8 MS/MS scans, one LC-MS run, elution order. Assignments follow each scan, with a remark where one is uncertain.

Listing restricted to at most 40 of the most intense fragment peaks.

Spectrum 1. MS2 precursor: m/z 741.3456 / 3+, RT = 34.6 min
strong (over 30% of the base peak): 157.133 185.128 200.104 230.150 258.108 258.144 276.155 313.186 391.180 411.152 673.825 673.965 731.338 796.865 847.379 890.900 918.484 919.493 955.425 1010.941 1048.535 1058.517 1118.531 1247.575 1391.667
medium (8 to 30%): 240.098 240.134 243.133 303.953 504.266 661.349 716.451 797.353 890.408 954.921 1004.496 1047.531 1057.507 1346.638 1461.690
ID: LAQESTMDVENDKQQ[+0.9840]LDEK
Certainty: uncertain
Other possibilities: LAQESTMDVENDKQ[+0.9840]QLDEK, uncertain; LAQESTMDVEN[+0.9840]DKQQLDEK, outside chance
Species: Mus musculus
Fragment ions, assuming the first: y2 +EK (276.155), y3 +D (391.180), y4 +L (504.266), y8 (1004.496), y9 +N (1118.531), y10 +E (1247.575), y11 +V (1346.638), y11++ (673.825), y12 +D (1461.690), y13++ +M (796.865), y14++ +T (847.379), y15++ +S (890.900), y16++ +E (955.425), b2 +LA (185.128), b3 +Q (313.186), b13++ (731.338), y2-H2O (258.144), y17-NH3++ (1010.941), a2 (157.133), internal AQ (200.104), internal QE-H2O (240.098), internal Q[+0.9840]L (243.133), internal QE (258.108)

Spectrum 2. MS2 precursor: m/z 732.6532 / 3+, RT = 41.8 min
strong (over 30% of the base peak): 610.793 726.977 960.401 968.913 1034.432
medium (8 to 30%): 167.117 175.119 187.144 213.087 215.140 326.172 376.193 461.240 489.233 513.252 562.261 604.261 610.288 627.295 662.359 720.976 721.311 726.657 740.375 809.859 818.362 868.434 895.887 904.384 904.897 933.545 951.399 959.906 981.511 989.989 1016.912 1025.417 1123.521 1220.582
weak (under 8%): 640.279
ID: KMEGDLNEMEIQLNHSNR and a calcium ion in place of two protons (+37.947 Da), position not fixed by the fragments
Certainty: probable
Other possibilities: nothing close
Fragment ions: y1 +R (175.119), y3 +SN (376.193), y4 +H (513.252), y5 +N (627.295), y6 +L (740.375), y7 +Q (868.434), y8 +I (981.511), y10++ +ME[+37.9469] (640.279), y13++ +LNE (818.362), y15++ +GD (904.384), y16++ +E (968.913), y17++ +M (1034.432), y13-NH3++ (809.859), y16-H2O++ (959.906), y16-NH3++ (960.401), y17-H2O++ (1025.417), parent-H2O+++ (726.657), parent-NH3+++ (726.977)

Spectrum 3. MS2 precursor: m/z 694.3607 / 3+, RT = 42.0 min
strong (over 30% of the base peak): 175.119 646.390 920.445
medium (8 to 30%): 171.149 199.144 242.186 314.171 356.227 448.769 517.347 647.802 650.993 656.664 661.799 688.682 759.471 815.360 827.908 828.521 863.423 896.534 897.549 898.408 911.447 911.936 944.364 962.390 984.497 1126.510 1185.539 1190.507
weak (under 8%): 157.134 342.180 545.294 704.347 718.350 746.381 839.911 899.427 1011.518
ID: IKNAYEESLDHLETLKR and a sodium ion in place of a proton (+21.982 Da), position not fixed by the fragments
Certainty: probable
Other possibilities: nothing close
Species: Mus musculus
Fragment ions: y1 +R (175.119), y4 +TLK (517.347), y5 +E (646.390), y6 +L (759.471), y7 +H (896.534), y7++ (448.769), y12++ (746.381), y13++ +Y (827.908), y14++ +A (863.423), y15++ +N (920.445), y16++ +K (984.497), y16+++ (656.664), b2 +IK (242.186), b3 +N (356.227), b10 (1185.539), b11++ +H (661.799), b12++ +L (718.350), y15-H2O++ (911.447), y15-NH3++ (911.936), parent-NH3+++ (688.682)

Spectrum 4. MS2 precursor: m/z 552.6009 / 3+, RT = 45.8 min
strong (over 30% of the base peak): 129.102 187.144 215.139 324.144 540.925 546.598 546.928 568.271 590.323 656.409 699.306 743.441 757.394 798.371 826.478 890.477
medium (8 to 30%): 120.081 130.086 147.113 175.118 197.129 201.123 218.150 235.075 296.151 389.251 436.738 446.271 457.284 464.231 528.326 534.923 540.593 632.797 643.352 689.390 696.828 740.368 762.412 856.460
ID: QLDEKDSLVSQLSR + a calcium ion in place of two protons (+37.947 Da) (site open)
Certainty: uncertain
Other possibilities: nothing close
Fragment ions: y1 +R (175.118), y5 (590.323), y6 +V (689.390), y8-NH3++ (436.738), y12-NH3++ (699.306), parent-H2O+++ (546.598), parent-NH3+++ (546.928)

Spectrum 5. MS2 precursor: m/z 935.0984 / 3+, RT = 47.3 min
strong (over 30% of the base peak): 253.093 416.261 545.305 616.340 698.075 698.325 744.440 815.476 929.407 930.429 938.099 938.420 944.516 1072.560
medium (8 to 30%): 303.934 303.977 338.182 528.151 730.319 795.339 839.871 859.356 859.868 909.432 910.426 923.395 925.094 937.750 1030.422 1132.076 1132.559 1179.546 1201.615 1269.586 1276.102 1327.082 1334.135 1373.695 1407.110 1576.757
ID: HDC[+57.0215]DLLREQYEE[+14.0157]EQEAKAELQR
Certainty: favoured
Other possibilities: nothing close
Fragment ions: y3 +LQR (416.261), y4 +E (545.305), y5 +A (616.340), y6 +K (744.440), y7 +A (815.476), y8 +E (944.516), y9 +Q (1072.560), y10 +E (1201.615), y20++ (1276.102), b2 +HD (253.093), b4 +C[+57.0215]D (528.151), b7 +LLR (910.426), b11++ (730.319), b16++ (1030.422)

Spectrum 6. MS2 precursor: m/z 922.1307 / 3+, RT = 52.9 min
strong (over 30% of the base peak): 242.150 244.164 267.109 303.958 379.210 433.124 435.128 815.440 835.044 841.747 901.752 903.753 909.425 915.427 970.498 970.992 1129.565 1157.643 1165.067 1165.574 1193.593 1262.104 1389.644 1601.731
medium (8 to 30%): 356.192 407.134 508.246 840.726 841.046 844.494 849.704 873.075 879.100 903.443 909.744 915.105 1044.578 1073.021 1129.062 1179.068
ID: IQHELEEAE[+57.0215]ERADIAESQVNKLR
Certainty: outside chance
Other possibilities: IQHELEEAEE[+57.0215]RADIAESQVNKLR, outside chance; IQHELEE[+57.0215]AEERADIAESQVNKLR, outside chance; IQHELE[+57.0215]EAEERADIAESQVNKLR, outside chance
Fragment ions, assuming the first: y7 (844.494), y9 +AE (1044.578), y10 +I (1157.643), y19++ (1129.062), y20++ +E (1193.593), y21++ +H (1262.104), y21+++ (841.747), b2 +IQ (242.150), b3 +H (379.210), b4 +E (508.246), y19++ M+1 (1129.565)

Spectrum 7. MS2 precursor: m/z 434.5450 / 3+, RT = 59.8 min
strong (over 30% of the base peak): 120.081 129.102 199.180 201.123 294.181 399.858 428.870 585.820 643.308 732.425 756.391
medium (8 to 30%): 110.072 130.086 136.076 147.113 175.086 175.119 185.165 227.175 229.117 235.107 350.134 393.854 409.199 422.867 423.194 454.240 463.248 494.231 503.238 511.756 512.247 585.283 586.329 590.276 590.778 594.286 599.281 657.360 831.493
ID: NFDKILAEWK with a calcium ion in place of two protons (+37.947 Da) (unlocalised)
Certainty: uncertain
Other possibilities: nothing close
Fragment ions: y1 +K (147.113), y7++ (463.248), y9++ +FD (594.286), y1-H2O (129.102), y1-NH3 (130.086), y7-H2O++ (454.240), y8-H2O++ (511.756), y8-NH3++ (512.247), y9-H2O++ (585.283), parent-NH3+++ (428.870), immonium F (120.081)

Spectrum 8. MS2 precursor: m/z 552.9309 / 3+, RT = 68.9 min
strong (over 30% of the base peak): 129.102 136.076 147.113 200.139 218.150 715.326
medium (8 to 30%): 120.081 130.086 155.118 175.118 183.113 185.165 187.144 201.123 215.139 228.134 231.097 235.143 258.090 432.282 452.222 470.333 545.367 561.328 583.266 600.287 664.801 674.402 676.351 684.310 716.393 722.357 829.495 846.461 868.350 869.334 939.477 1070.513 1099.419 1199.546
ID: unknown

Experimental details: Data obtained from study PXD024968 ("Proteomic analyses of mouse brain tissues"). Biological source: Mus musculus. Protein digestion was performed with trypsin. Measured on Q Exactive HF (HCD).